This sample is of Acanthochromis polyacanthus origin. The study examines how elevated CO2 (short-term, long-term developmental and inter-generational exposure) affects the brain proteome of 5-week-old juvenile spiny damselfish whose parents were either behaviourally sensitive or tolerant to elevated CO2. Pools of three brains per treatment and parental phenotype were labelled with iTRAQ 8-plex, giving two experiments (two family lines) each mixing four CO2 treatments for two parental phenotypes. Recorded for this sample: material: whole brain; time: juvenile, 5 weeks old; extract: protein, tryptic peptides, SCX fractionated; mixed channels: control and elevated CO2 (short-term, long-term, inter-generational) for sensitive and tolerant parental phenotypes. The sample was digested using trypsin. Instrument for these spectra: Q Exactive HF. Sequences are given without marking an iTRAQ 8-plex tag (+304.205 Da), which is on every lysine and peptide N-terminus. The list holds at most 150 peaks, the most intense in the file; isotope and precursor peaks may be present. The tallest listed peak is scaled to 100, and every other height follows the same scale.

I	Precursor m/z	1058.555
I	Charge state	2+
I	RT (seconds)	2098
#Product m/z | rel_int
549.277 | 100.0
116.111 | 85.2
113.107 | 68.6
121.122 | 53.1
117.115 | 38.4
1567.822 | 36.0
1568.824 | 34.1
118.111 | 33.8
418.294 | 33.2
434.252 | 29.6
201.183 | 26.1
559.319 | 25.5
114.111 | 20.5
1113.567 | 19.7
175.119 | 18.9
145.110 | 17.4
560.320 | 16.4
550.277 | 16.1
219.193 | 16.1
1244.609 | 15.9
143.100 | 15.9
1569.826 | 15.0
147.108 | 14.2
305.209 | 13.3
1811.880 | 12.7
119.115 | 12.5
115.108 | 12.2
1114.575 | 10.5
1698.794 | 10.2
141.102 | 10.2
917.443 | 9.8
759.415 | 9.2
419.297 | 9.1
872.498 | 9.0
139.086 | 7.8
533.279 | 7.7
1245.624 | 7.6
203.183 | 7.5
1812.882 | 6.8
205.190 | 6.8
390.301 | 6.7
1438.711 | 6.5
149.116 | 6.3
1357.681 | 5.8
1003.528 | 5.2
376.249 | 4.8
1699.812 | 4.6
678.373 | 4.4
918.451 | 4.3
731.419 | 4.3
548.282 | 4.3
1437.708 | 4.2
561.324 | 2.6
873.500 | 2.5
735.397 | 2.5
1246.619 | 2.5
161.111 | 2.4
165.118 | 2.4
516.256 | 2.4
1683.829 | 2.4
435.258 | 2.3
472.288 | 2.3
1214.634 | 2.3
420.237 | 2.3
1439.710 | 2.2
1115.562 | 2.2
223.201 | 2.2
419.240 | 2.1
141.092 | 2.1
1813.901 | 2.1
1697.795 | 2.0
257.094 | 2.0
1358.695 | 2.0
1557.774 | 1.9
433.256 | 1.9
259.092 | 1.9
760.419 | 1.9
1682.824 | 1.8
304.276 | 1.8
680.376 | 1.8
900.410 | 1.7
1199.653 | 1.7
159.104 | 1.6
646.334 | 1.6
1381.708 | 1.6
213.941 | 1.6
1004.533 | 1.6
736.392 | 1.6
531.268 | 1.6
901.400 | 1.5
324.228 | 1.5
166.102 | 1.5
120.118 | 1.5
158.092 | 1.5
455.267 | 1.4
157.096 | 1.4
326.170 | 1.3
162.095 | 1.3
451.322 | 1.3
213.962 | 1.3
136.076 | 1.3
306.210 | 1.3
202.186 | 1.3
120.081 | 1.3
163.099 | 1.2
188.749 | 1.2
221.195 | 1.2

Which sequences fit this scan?
EDPLIMPVPASENPFR, 99%

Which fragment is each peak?
b(2)+ (549.277), reporter ion (116.111), reporter ion (113.107), reporter ion (121.122), reporter ion (117.115), y(14)+ (1567.822), y(14)+ iso1 (1568.824), reporter ion (118.111), b(1)+ (434.252), reporter ion (114.111), y(10)+ (1113.567), y(1)+ (175.119), b(2)+ iso1 (550.277), y(11)+ (1244.609), y(14)+ iso2 (1569.826), cleaved tag (305.209), reporter ion (119.115), reporter ion (115.108), y(10)+ iso1 (1114.575), y(8)+ (917.443), b(4)+ (759.415), b(5)+ (872.498), y(4)+ (533.279), y(12)+ (1357.681), b(6)+ (1003.528), y(8)+ iso1 (918.451), a(4)+ (731.419), y(10)-H2O++ (548.282), b(5)+ iso1 (873.500), y(4)-NH3+ (516.256), y(15)+ iso1 (1683.829), b(1)+ iso1 (435.258), y(3)+ (419.240), y(12)+ iso1 (1358.695), b(4)+ iso1 (760.419), y(15)+ (1682.824), y(8)-NH3+ (900.410), b(8)+ (1199.653), b(3)+ (646.334), b(6)+ iso1 (1004.533), b(2)-H2O+ (531.268), internal PLI (324.228), reporter ion (120.118), y(1)-NH3+ (158.092), internal PLIM (455.267), internal DPL (326.170), cleaved tag iso1 (306.210)
Likely co-fragmented peptide: IMEGPAFNYLDSPVTR [z=2] - y(4)+ (472.288), y(5)+ (559.319), b(3)+ (678.373), b(4)+ (735.397)